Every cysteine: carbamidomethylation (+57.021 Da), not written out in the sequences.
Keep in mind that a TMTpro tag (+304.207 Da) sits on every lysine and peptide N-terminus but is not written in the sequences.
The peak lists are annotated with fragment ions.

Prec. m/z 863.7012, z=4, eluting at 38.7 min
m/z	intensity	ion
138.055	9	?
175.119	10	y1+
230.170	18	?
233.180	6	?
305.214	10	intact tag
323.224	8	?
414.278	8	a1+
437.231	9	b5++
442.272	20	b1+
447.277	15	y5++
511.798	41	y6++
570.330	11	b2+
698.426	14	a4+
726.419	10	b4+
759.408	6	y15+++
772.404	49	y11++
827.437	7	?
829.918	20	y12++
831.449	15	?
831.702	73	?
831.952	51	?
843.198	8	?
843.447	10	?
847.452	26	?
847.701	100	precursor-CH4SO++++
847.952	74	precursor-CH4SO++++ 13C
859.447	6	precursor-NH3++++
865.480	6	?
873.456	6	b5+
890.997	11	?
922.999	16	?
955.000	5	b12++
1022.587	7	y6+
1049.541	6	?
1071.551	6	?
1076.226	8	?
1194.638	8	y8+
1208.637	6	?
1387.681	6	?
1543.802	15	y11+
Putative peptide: HQGVM[Oxidation]VGM[Oxidation]GQKDSYVGDEAQSKR [confident, 99%]
Monoisotopic mass: 3450.7806 Da; Precursor mass error: -1.4 ppm; Order taken from the database: G3-V4, V6-M8, G9-K11, S13-V15, G16-D17, A19-K22

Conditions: Sample species: Homo sapiens. Digestion protease: trypsin. The spectra come from Orbitrap Exploris 480, and fragmentation was by HCD.